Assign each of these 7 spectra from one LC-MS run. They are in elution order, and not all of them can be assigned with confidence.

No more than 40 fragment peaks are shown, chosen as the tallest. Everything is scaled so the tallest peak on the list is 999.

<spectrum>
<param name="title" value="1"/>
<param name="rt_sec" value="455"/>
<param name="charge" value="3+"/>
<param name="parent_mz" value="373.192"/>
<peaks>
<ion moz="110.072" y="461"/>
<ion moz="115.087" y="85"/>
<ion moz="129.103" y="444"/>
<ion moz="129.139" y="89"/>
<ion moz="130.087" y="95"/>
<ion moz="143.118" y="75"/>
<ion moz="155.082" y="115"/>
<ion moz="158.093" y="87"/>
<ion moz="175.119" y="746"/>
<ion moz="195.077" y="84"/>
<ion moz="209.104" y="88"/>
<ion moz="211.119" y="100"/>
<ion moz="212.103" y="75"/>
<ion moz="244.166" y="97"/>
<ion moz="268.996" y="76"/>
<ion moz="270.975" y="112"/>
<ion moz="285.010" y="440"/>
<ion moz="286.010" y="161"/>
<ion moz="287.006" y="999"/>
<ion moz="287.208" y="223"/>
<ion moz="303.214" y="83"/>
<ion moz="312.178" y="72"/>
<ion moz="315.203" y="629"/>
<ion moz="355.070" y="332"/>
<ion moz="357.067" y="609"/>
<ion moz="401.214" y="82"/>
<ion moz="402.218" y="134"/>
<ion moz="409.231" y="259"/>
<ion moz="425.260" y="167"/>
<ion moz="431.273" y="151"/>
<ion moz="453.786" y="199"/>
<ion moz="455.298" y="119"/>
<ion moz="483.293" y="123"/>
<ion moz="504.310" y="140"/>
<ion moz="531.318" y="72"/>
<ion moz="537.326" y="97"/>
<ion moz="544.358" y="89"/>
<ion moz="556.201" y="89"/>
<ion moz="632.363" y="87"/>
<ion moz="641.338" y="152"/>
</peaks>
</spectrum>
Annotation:
303.214,y2 +RK
431.273,y3 +Q
544.358,y4 +L
129.103,y1-H2O
130.087,y1-NH3
556.201,b6-H2O
Peptide matches:
1. QESGGDLQRK (90%)

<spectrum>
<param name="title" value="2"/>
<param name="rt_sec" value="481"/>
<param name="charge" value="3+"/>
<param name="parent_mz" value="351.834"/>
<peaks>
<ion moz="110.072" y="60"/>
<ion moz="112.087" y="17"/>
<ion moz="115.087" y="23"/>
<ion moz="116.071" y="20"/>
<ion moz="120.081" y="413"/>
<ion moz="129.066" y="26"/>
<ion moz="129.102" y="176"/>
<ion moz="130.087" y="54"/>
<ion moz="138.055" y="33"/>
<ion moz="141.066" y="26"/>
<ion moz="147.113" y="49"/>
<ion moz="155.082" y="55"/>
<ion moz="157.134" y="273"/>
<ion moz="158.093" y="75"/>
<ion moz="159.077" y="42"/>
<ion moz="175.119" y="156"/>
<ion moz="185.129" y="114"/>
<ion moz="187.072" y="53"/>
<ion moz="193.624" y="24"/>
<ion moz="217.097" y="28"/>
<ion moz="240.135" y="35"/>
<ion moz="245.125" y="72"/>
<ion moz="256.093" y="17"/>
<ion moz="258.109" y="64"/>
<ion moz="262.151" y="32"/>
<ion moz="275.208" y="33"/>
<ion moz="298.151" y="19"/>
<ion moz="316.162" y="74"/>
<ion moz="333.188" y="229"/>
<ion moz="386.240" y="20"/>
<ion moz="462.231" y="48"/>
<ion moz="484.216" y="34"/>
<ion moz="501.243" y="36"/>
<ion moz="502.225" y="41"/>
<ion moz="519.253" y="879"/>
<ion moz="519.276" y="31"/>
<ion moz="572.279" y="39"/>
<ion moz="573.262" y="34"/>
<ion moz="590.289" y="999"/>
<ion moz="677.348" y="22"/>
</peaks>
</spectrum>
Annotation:
147.113,y1 +K
275.208,y2 +K
519.276,y4 +DE
677.348,y6 +GT
129.102,y1-H2O
130.087,y1-NH3
386.240,y3-H2O
193.624,y3-H2O++
120.081,immonium F
Peptide matches:
1. FNDGTDEKK (90%)

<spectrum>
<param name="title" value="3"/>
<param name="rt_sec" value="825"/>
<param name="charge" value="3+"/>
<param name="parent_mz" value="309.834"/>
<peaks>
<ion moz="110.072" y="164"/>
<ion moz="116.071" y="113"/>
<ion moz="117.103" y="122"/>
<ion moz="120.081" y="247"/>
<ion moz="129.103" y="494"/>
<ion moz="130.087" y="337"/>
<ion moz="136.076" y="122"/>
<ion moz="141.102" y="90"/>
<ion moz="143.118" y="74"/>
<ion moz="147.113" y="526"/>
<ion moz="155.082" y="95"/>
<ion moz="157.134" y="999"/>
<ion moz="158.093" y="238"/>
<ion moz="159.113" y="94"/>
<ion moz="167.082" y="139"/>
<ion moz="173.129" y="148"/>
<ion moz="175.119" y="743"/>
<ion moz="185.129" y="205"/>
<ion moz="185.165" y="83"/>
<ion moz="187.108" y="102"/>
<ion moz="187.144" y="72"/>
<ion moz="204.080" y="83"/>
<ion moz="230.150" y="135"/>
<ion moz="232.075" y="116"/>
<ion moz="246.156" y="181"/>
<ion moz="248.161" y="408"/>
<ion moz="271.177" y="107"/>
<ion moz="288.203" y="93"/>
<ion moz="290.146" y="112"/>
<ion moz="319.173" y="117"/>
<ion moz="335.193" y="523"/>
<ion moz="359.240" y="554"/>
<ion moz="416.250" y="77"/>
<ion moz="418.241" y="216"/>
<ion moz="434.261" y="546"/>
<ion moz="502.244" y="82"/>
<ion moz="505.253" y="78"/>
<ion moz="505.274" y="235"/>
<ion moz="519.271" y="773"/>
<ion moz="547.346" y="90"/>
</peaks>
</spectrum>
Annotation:
175.119,y1 +R
505.253,y4 +GLC(cam)
185.129,b2 +IA
158.093,y1-NH3
157.134,a2
110.072,immonium H
Peptide matches:
1. IATHGLC(cam)R (60%)
2. other (40%)

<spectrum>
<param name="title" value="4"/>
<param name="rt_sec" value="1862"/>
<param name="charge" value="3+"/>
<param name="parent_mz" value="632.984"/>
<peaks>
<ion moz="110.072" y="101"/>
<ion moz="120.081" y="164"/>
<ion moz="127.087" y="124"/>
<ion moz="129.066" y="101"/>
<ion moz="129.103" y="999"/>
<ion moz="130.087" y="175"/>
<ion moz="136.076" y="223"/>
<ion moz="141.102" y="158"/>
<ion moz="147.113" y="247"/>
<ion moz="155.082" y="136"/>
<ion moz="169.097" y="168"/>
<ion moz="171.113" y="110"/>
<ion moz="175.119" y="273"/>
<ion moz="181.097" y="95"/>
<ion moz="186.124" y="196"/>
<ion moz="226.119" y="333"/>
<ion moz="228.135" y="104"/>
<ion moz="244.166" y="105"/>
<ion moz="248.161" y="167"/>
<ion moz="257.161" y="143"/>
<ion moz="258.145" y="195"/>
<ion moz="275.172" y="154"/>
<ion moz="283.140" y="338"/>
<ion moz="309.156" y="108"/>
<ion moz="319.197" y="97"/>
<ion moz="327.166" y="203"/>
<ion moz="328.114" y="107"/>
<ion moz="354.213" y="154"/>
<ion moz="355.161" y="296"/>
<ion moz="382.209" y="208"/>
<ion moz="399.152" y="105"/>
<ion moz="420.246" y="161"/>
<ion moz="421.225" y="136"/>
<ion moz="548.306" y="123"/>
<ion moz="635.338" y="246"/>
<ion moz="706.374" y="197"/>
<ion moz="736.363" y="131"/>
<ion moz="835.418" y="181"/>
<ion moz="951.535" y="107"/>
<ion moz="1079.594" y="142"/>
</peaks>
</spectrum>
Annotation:
147.113,y1 +K
248.161,y2 +T
319.197,y3 +A
420.246,y4 +T
548.306,y6 +GA
635.338,y7 +S
706.374,y8 +A
835.418,y9 +E
155.082,b2 +GP
283.140,b3 +Q
382.209,b4 +V
736.363,b8
129.103,y1-H2O
130.087,y1-NH3
127.087,a2
354.213,a4
226.119,internal-PAG
309.156,internal-PTQ-H2O
327.166,internal-PTQ
355.161,internal-PAGE
Peptide matches:
1. GPQVPAGEPTQEASGATATK (99%)

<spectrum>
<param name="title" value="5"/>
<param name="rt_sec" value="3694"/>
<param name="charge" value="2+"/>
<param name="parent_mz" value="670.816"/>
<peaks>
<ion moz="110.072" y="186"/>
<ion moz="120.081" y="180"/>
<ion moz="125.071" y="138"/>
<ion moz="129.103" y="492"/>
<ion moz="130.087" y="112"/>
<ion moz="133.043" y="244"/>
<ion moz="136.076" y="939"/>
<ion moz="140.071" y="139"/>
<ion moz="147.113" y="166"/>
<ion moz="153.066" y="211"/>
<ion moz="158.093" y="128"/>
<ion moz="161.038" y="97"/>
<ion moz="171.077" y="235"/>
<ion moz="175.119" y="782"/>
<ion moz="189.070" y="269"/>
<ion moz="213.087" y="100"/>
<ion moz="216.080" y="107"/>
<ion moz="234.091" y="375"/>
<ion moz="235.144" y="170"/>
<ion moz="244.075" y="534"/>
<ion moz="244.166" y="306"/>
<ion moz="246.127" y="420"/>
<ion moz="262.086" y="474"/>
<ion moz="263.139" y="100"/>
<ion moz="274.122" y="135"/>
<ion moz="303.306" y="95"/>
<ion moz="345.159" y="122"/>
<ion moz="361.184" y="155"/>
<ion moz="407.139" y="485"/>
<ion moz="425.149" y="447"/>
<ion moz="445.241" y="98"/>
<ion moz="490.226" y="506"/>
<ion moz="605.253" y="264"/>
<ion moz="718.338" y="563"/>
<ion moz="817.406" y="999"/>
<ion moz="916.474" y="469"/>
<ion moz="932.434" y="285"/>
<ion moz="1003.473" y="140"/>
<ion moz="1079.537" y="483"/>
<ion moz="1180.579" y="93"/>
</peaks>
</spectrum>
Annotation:
175.119,y1 +R
361.184,y3 +AD
490.226,y4 +E
605.253,y5 +D
718.338,y6 +L
817.406,y7 +V
916.474,y8 +V
1079.537,y9 +Y
1180.579,y10 +T
262.086,b2 +C(cam)T
425.149,b3 +Y
158.093,y1-NH3
244.075,b2-H2O
407.139,b3-H2O
133.043,a1
234.091,a2
235.144,internal-YV-CO
263.139,internal-YV
136.076,immonium Y
Peptide matches:
1. C(cam)TYVVLDEADR (99%)

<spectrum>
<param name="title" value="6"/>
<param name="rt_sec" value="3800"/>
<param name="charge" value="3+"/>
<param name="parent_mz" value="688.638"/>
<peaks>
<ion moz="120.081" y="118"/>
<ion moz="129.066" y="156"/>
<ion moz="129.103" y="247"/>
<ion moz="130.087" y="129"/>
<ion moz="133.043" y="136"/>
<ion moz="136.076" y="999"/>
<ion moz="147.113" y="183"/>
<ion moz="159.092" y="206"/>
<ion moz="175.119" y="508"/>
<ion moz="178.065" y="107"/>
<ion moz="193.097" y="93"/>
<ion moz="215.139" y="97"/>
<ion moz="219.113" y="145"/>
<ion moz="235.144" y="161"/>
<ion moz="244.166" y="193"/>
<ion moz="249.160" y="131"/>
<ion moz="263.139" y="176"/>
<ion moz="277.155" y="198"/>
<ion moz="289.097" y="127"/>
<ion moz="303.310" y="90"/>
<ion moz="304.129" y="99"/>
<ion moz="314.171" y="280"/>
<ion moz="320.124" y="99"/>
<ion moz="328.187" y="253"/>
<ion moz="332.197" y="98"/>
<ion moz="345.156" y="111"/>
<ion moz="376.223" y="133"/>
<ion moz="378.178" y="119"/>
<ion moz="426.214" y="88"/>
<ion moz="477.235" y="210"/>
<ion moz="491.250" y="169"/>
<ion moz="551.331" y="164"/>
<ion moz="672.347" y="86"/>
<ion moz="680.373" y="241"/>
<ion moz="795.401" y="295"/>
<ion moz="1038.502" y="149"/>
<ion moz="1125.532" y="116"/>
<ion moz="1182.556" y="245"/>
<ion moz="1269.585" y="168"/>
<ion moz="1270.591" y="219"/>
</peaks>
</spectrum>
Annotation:
175.119,y1 +R
551.331,y4 +FTK
680.373,y5 +E
795.401,y6 +D
1038.502,y8 +GW
1125.532,y9 +S
1182.556,y10 +G
1269.585,y11 +S
129.066,b2 +GA
289.097,internal-C(cam)Q
120.081,immonium F
133.043,immonium C(cam)
136.076,immonium Y
159.092,immonium W
1270.591,y11 isotope
Peptide matches:
1. GAGGYTC(cam)QSGSGWDEFTKR (99%)

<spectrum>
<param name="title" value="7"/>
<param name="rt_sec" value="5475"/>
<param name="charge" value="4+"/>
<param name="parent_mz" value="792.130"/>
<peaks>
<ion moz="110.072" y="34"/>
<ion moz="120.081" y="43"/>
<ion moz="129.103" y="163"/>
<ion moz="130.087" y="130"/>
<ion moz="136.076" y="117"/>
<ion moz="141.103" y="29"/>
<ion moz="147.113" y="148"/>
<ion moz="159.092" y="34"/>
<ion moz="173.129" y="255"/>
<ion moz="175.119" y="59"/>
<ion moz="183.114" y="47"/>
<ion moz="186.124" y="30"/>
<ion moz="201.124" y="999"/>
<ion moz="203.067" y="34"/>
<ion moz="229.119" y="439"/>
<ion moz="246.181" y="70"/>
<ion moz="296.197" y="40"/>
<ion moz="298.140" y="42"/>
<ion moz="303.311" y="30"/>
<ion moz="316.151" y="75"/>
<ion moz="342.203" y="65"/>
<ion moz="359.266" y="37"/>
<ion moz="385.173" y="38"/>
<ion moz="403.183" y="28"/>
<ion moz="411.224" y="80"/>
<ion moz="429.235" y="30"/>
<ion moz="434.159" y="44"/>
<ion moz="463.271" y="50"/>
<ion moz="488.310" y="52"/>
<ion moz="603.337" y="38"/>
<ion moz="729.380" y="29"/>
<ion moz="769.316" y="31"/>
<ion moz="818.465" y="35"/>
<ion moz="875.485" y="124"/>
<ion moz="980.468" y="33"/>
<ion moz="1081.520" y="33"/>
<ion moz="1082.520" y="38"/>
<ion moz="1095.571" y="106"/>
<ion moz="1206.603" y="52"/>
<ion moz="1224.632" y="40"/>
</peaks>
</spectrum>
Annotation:
147.113,y1 +K
246.181,y2 +V
359.266,y3 +L
488.310,y4 +E
603.337,y5 +D
818.465,y7 +SK
875.485,y8 +G
1095.571,y10 +GY
229.119,b2 +DL
342.203,b3 +I
429.235,b4 +S
129.103,y1-H2O
130.087,y1-NH3
1206.603,y11-NH3
411.224,b4-H2O
201.124,a2
203.067,internal-DS
298.140,internal-SLD-H2O
316.151,internal-SLD
403.183,internal-SLDS
110.072,immonium H
136.076,immonium Y
Peptide matches:
1. DLISLDSIDNHSSTGGQSDQGYGSKDELVK (90%)

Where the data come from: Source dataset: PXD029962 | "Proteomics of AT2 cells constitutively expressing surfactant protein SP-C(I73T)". Sample species: Mus musculus. Conditions of this sample: strain: C57BL/6J; material: isolated lung alveolar type 2 cells; genotype: Sftpc I73T knock-in (I73T/CreERT). Digest: trypsin. MS instrument: Q Exactive HF | fragmentation: HCD.